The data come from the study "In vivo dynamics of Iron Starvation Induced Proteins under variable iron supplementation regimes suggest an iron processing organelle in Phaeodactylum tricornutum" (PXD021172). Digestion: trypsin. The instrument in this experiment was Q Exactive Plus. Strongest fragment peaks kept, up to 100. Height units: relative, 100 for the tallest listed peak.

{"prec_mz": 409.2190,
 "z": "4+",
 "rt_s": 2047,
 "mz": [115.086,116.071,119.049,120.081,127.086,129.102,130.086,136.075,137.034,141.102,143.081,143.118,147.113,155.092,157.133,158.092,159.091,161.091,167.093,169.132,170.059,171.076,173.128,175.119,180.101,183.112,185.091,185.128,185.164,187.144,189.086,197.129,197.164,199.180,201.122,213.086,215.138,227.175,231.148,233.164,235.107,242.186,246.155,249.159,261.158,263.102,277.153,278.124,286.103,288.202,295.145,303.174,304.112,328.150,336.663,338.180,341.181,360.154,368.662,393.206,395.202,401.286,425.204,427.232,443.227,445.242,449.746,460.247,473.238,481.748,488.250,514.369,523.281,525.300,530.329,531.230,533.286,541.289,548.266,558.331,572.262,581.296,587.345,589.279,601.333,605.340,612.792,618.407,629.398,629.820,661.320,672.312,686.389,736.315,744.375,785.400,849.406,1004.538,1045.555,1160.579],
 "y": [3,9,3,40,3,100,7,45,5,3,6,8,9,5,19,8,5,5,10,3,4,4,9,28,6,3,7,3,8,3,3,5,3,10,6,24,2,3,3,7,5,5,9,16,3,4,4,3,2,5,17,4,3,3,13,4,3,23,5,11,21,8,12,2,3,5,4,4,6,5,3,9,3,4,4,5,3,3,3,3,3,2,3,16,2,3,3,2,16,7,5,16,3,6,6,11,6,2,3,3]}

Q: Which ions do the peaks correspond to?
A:
175.119: y1
338.180: y2
395.202: y3
589.279: y4
295.145: y4++
736.315: y5
368.662: y5++
849.406: y6
425.204: y6++
481.748: y7++
612.792: y9++
661.320: y10++
185.128: b2
525.300: b5
158.092: y1-NH3
572.262: y4-NH3
336.663: y5-CH4SO++
360.154: y5-NH3++
785.400: y6-CH4SO
393.206: y6-CH4SO++
449.746: y7-CH4SO++
473.238: y7-NH3++
1045.555: y8-CH4SO
1160.579: y9-CH4SO
197.129: b4-NH3++
157.133: a2
341.181: KPD internal
488.250: KPDF internal
120.081: imm(F)
136.075: imm(Y)

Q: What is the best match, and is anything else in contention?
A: ALKPDFIIM(ox)H(cam)GYR
Posterior probability: 0.90